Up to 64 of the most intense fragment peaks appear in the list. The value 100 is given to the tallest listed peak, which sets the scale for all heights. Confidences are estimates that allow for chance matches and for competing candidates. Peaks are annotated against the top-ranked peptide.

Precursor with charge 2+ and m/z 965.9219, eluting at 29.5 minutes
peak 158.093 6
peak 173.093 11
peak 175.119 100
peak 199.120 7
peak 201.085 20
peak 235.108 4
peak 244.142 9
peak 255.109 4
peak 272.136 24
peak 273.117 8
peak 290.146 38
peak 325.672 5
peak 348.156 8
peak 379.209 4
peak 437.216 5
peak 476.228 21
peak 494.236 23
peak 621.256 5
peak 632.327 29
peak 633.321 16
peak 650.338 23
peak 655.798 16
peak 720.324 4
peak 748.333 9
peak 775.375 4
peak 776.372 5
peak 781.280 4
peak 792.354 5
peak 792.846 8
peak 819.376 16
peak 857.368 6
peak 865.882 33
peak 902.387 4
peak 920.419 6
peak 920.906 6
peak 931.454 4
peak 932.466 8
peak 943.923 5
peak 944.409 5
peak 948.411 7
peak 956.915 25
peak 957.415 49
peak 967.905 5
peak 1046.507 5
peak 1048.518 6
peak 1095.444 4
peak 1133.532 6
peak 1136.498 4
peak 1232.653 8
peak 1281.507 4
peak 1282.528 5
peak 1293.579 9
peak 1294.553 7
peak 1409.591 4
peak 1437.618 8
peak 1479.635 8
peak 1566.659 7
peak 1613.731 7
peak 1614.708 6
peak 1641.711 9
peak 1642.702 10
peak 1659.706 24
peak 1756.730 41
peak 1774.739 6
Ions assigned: y1-NH3 158.09; a2 173.09; y1 175.12; b2 201.09; FS internal 235.11; y2-H2O 272.14; y2-NH3 273.12; y2 290.15; b3 348.16; y3 437.22; y4-H2O 476.23; y4 494.24; b6 621.26; y5-H2O 632.33; y5 650.34; y11++ 655.80; y12++ 720.32; y6-NH3 748.33; b7 781.28; y14++ 792.35; y7-NH3 819.38; y15-NH3++ 857.37; y15++ 865.88; y8-NH3 932.47; precursor-H2O++ 956.92; precursor-NH3++ 957.42; y9-NH3 1046.51; b10 1095.44; y10-NH3 1133.53; b12 1281.51; y11-NH3 1293.58; b13 1437.62; y13-NH3 1479.64; y14-NH3 1566.66; b15 1641.71; b15 M+1 1642.70; b16 1756.73
Sequence: AEFSGEC(cam)SNLADRGFDR (prob. 99%)
Modified residues: carbamidomethylation on C7 | Molecular formula: C79H119N25O30S | Theoretical neutral mass: 1929.8275 Da | Matched intensity: 77% | Bond coverage: 11 of 16 | Taxon: Homo sapiens | Measured neutral mass: 1929.829 Da

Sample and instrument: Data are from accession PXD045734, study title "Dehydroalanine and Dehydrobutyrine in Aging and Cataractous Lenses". The specimen is from Homo sapiens. Recorded for this sample: material: lens fiber cells; extract: urea-insoluble fraction. The proteins were cleaved with trypsin. Data were collected with HCD fragmentation on Q Exactive.